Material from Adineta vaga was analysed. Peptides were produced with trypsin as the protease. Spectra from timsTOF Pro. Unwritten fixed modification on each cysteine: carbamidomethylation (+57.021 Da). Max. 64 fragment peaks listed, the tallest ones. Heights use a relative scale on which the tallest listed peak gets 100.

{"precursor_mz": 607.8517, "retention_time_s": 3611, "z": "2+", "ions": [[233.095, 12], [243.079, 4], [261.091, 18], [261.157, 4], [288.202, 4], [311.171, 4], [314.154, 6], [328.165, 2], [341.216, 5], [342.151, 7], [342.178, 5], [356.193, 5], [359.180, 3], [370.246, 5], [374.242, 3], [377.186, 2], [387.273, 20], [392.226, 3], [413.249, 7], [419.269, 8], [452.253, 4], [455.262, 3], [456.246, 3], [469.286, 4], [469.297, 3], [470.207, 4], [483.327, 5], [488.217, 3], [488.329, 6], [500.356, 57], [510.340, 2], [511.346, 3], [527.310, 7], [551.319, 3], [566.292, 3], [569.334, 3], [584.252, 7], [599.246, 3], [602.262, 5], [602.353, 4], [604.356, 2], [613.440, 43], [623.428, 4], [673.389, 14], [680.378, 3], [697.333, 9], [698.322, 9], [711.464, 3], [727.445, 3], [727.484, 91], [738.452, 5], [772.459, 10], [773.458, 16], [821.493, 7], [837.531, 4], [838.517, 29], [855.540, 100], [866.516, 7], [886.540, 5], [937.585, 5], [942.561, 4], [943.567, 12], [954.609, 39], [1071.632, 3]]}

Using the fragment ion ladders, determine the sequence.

The precursor sits at m/z 607.8517 with charge 2+, so the neutral mass is 1213.689 Da.

y-ion series, C-terminus onward, starting at 19.018 (water plus a proton):
y2 288.202: +269.184 = a gap that could be L/I + R
y3 387.273: +99.071 = V
y4 500.356: +113.083 = L/I
y5 613.440: +113.084 = L/I
y6 727.484: +114.044 = N
y7 855.540: +128.056 = Q
y8 954.609: +99.069 = V
From the final y ion to the full peptide (MH+): 260.09 = a gap that could be E + M

b series, reading in from the N-terminus, initial value a proton (1.007):
b2 261.091: +260.084 = a gap that could be E + M
b4 488.217: +227.126 = a gap that could be A + R, or L/I + N, or Q + V
b5 602.262: +114.045 = N

That gives [260.084 Da]VQNLLV[269.184 Da]; these steps do not settle the rest. L stands for leucine or isoleucine, which have the same mass.

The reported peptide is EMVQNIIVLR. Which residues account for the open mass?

260.084 = EM (calculated 260.083)
269.184 = LR (calculated 269.185)
Whole peptide: calculated 1213.685 Da, measured 1213.689.

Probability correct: 99%
Annotated peaks: 855.540 (y7) | 727.484 (y6) | 500.356 (y4) | 613.440 (y5) | 954.609 (y8) | 838.517 (y7-NH3) | 387.273 (y3) | 261.091 (b2) | 233.095 (a2) | 698.322 (b6-NH3) | 697.333 (b6-H2O) | 584.252 (b5-H2O) | 342.151 (b3-H2O) | 342.178 (internal-VQN) | 356.193 (internal-QNI) | 602.262 (b5) | 937.585 (y8-NH3) | 341.216 (internal-NII) | 483.327 (y4-NH3) | 370.246 (y3-NH3) | 288.202 (y2) | 243.079 (b2-H2O) | 470.207 (b4-H2O) | 488.217 (b4) | 469.297 (y8-NH3++) | 455.262 (internal-VQNI)
Looks chimeric with: AAQGLVADLLNK, 2+, precursor 606.85. Ions: 261.157 (y2) | 374.242 (y3) | 602.353 (y5) | 673.389 (y6) | 772.459 (y7) | 942.561 (y9)